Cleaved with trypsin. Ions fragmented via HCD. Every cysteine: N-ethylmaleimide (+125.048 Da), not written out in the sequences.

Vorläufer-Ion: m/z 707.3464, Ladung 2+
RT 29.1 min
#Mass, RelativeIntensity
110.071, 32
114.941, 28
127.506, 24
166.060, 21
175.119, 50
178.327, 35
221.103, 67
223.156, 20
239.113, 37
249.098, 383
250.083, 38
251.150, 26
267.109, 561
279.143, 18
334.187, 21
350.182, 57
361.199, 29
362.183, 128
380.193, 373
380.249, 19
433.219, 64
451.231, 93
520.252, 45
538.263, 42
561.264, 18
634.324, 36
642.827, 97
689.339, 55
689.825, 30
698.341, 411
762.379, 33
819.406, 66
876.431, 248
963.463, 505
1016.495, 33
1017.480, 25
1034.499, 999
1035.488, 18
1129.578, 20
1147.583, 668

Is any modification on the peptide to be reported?
No modification to report.

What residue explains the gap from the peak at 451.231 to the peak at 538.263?
Gap of 87.032 observed, consistent with residue mass 87.032 for serine (S).

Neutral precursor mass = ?
1412.678 Da, where the mass equals 2 times (m/z − 1.00728).

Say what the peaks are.
110.071 [immonium H], 175.119 [y_1], 223.156 [internal HI-CO], 239.113 [a_2], 249.098 [b_2-H2O], 251.150 [internal HI], 267.109 [b_2], 361.199 [y_2], 362.183 [b_3-H2O], 380.193 [b_3], 433.219 [b_4-H2O], 451.231 [b_4], 520.252 [b_5-H2O], 538.263 [b_5], 634.324 [y_5], 642.827 [y_12++], 698.341 [p-H2O++], 762.379 [y_6], 819.406 [y_7], 876.431 [y_8], 963.463 [y_9], 1016.495 [y_10-H2O], 1017.480 [y_10-NH3], 1034.499 [y_10], 1035.488 [b_11-H2O], 1129.578 [y_11-H2O], 1147.583 [y_11]

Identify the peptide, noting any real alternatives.
EHIASGGQSSVWR
Assignment confidence: 99%
Alternatives: none

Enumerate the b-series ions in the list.
b2, b3, b4 and b5.

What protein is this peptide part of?
RHTO0S11e06920g1_1 (RHTO0S_11e06920g, A0A061BDK9, Rhodotorula toruloides), residues 19 to 31; the same sequence is also encoded elsewhere (other genes: 2).